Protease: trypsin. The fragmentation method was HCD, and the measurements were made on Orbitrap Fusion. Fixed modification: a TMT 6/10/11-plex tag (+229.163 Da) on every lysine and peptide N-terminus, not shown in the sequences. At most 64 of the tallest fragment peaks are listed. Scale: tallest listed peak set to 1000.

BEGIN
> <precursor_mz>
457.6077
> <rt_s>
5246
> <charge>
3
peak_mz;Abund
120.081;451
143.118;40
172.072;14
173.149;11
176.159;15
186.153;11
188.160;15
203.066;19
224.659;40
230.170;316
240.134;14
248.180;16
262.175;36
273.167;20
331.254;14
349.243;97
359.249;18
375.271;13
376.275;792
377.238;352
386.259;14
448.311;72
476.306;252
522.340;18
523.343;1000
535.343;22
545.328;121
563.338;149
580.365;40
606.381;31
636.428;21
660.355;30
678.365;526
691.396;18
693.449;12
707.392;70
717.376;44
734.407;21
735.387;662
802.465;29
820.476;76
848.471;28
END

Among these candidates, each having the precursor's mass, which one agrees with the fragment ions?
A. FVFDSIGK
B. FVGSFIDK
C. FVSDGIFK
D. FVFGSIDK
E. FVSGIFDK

C fits best. b and y ions matched to peaks: 3 for A, 3 for B, 11 for C, 3 for D and 4 for E.

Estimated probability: 0.99
Interpreted peaks: 120.081 -> imm F, 203.066 -> int. SD, 230.170 -> cleaved tag, 262.175 -> y(2)++, 349.243 -> a(1)+, 359.249 -> y(1)-NH3+, 376.275 -> y(1)+, 377.238 -> b(1)+, 448.311 -> a(2)+, 476.306 -> b(2)+, 523.343 -> y(2)+, 535.343 -> a(3)+, 545.328 -> b(3)-H2O+, 563.338 -> b(3)+, 636.428 -> y(3)+, 660.355 -> b(4)-H2O+, 678.365 -> b(4)+, 693.449 -> y(4)+, 707.392 -> a(5)+, 717.376 -> b(5)-H2O+, 735.387 -> b(5)+, 820.476 -> a(6)+, 848.471 -> b(6)+